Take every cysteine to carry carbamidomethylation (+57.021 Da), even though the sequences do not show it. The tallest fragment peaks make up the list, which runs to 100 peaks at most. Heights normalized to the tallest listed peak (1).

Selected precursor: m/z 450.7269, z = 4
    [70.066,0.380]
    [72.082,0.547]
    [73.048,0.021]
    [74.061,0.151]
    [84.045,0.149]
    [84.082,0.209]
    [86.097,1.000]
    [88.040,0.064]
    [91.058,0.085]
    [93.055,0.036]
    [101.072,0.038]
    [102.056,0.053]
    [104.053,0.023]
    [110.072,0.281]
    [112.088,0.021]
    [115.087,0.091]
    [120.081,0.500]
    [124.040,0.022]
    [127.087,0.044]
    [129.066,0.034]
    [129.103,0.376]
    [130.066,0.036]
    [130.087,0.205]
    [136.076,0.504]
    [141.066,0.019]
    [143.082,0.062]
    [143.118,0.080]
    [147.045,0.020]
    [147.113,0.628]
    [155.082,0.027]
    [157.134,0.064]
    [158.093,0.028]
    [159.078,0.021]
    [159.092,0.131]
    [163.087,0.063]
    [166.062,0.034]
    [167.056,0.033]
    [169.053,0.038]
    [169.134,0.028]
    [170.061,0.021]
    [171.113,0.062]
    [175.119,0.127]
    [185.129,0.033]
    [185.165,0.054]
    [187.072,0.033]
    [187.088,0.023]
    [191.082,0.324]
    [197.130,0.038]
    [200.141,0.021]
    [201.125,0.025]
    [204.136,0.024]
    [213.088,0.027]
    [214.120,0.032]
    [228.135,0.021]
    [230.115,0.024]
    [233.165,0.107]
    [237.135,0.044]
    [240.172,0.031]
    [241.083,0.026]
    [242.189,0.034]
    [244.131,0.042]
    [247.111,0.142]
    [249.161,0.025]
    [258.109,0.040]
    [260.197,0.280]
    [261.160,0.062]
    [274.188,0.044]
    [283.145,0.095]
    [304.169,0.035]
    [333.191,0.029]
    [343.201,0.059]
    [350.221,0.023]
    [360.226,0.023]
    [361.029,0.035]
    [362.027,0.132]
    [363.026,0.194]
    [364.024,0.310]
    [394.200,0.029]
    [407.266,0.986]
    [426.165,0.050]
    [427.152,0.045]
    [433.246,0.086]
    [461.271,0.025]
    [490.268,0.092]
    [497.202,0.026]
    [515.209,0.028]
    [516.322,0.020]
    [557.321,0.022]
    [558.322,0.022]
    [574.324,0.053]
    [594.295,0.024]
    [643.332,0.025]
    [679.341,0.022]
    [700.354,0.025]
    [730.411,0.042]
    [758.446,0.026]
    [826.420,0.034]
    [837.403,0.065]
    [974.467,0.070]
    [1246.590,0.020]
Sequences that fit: {"QEADAVIVHHGYFWK": "99%"}
Mods: none
Theoretical neutral mass: 1798.8791 Da
Mass error: -0.3 ppm
Explained intensity: 52%
Bonds covered: 8 of 14
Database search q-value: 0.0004
Observed mass: 1798.878 Da
Order taken from the database: Q1-E2, A3-A5, V6-V8, Y12-F13
What each peak is:
- y1 +K, 147.113
- y1²⁺, 74.061
- y2 +W, 333.191
- y4 +YF, 643.332
- y5 +G, 700.354
- y6 +H, 837.403
- y7 +H, 974.467
- b2 +QE, 258.109
- b5 +ADA, 515.209
- b8 +VIV, 826.420
- y1-H2O, 129.103
- y1-NH3, 130.087
- b2-NH3, 241.083
- b4-H2O, 426.165
- b4-NH3, 427.152
- b5-H2O, 497.202
- a1, 101.072
- a2, 230.115
- int. AV-CO, 143.118
- int. AD-CO, 159.078
- int. AV, 171.113
- int. AD, 187.072
- int. VH, 237.135
- int. IVH, 350.221
- Imm-V, 72.082
- Imm-E-H2O, 84.045
- Imm-K-NH3, 84.082
- Imm-L/I, 86.097
- Imm-D, 88.040
- Imm-E, 102.056
- Imm-H, 110.072
- Imm-F, 120.081
- Imm-Y, 136.076
- Imm-W, 159.092

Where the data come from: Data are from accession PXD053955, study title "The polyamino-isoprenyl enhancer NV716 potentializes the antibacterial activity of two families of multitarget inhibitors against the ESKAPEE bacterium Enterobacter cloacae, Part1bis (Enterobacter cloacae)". In terms of species, the sample is from Enterobacter cloacae. Conditions of this sample: strain: ATCC 23355; material: cell lysate; extract: streptavidin enrichment of click-labelled proteins. Protein cleavage by trypsin. Recorded on Q Exactive Plus. Note that fragments of known charge are reported as if singly charged.